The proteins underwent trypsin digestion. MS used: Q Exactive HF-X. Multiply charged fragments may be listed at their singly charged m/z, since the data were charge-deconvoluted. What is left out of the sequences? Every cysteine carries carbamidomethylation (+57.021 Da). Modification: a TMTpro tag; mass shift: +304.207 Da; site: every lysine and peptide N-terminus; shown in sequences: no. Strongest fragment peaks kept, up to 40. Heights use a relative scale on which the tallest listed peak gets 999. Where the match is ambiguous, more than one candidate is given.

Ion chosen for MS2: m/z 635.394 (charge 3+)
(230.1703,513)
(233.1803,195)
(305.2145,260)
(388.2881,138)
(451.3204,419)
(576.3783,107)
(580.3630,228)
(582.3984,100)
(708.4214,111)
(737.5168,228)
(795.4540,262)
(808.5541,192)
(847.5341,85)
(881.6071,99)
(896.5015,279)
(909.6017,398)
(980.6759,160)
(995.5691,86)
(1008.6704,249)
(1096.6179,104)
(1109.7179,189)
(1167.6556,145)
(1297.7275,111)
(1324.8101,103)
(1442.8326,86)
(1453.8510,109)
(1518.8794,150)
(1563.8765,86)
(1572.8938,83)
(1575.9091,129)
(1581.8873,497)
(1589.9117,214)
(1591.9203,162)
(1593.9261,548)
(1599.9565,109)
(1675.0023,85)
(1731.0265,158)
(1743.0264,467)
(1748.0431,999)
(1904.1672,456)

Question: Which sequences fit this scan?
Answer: KATVTSQEK - 0.99

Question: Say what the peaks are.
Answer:
ion	m/z
y1	451.3204
y2	580.3630
y3	708.4214
y4	795.4540
y5	896.5015
y6	995.5691
y7	1096.6179
y8	1167.6556
b1	737.5168
b2	808.5541
b3	909.6017
b4	1008.6704
b5	1109.7179
b7	1324.8101
b8	1453.8510
a3	881.6071
a4	980.6759
parent	1904.1672
cleaved tag	305.2145

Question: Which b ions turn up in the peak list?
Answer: b1, b2, b3, b4, b5, b7 and b8.

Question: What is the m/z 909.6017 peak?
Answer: m/z 909.6017 is labelled b3, which refers to the first 3 residues (KAT), charge 1+.